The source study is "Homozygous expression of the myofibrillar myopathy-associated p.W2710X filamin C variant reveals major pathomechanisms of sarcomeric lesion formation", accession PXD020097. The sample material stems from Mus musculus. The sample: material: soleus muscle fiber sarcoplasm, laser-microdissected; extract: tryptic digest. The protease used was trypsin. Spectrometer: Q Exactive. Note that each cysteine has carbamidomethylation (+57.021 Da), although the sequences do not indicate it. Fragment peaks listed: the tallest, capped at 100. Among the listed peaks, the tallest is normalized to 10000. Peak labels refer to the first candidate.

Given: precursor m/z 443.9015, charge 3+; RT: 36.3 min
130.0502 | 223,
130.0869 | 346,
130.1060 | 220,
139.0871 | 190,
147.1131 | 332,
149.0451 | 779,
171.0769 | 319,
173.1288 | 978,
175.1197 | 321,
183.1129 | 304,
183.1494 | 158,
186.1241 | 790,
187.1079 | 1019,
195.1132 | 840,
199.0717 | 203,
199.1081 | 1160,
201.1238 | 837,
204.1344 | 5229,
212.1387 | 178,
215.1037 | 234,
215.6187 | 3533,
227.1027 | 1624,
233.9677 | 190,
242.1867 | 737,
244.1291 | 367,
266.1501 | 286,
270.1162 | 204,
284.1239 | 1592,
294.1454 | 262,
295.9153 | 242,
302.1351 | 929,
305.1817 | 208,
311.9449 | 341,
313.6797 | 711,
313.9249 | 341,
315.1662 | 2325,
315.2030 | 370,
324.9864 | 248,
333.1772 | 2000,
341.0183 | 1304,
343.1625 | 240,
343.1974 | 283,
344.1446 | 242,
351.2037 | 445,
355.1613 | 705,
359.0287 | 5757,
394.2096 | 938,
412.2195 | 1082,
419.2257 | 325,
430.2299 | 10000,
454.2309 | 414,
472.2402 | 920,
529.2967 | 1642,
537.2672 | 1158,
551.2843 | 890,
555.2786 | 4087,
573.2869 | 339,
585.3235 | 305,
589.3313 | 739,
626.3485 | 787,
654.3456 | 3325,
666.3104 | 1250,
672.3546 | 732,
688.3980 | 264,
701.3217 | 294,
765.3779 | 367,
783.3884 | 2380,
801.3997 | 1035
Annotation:
y1+ 147.1131
y2+ 204.1344
y3+ 333.1772
y4+ 430.2299
y4++ 215.6187
y5+ 529.2967
b5+ 573.2869
b6+ 672.3546
b7+ 801.3997
y1-NH3+ 130.0869
y2-H2O+ 186.1241
y2-NH3+ 187.1079
y3-H2O+ 315.1662
y4-H2O+ 412.2195
b2-H2O+ 199.0717
b5-H2O+ 555.2786
b6-H2O+ 654.3456
b7-H2O+ 783.3884
int SL-CO 173.1288
int SL-H2O 183.1129
int PE-CO 199.1081
int SL 201.1238
int DV 215.1037
int PE 227.1027
int LK 242.1867
int KD 244.1291
int PEG 284.1239
int KDV 343.1974
int DVE 344.1446
int KDVE 472.2402
Likeliest peptide: ESLKDVEVPEGK - firm, 99%
Modifications: none
Molecular formula: C57H96N14O22
Calculated monoisotopic mass: 1328.6824 Da
Precursor error: +0.2 ppm
Backbone bonds with an ion: 7 of 11
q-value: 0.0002
Protein's organism: Mus musculus
Neutral mass: 1328.683 Da
Residues the ladder does not order: E1-D5